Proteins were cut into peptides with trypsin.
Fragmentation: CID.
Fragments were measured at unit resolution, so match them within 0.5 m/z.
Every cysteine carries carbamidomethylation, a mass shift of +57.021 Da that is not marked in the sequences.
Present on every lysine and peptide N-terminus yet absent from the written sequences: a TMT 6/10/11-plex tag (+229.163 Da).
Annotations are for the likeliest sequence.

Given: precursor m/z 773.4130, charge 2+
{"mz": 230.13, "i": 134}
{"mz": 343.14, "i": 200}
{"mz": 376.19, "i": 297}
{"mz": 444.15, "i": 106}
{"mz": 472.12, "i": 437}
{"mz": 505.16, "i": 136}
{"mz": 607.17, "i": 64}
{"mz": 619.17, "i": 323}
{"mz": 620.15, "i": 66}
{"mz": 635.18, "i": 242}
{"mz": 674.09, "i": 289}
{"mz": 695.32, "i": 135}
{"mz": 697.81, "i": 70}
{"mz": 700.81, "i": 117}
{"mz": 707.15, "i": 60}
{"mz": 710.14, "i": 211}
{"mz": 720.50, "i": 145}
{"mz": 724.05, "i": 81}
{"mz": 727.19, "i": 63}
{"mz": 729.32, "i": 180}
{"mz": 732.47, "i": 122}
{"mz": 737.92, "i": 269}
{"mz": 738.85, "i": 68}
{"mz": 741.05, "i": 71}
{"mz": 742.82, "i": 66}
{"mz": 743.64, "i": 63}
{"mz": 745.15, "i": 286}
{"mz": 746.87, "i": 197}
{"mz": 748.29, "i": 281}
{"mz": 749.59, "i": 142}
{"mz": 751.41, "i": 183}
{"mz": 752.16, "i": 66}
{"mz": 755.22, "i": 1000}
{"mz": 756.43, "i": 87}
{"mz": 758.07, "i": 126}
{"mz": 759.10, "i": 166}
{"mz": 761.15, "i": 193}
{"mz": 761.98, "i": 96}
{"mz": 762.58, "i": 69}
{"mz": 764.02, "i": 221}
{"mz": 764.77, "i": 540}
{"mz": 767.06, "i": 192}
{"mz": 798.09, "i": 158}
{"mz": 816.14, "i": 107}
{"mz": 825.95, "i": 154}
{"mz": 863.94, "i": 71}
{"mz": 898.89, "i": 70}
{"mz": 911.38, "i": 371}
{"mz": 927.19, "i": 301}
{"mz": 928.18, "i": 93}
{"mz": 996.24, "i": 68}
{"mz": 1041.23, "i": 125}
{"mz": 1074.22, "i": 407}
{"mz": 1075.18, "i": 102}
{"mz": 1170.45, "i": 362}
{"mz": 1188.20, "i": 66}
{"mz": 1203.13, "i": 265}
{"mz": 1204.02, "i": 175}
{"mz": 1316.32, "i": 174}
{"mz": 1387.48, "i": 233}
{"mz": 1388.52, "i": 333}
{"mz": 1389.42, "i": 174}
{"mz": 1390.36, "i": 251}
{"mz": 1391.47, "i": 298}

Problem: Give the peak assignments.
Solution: 376.19 -> y1 +K, 505.16 -> y2 +E, 619.17 -> y3 +N, 748.29 -> y4 +E, 911.38 -> y5 +Y, 1074.22 -> y6 +Y, 343.14 -> b1 +L, 472.12 -> b2 +E, 635.18 -> b3 +Y, 798.09 -> b4 +Y, 927.19 -> b5 +E, 1041.23 -> b6 +N, 1170.45 -> b7 +E, 444.15 -> a2, 607.17 -> a3, 620.15 -> y3 M+1, 928.18 -> b5 M+1, 1075.18 -> y6 M+1

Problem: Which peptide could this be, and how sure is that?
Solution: LEYYENEK 99%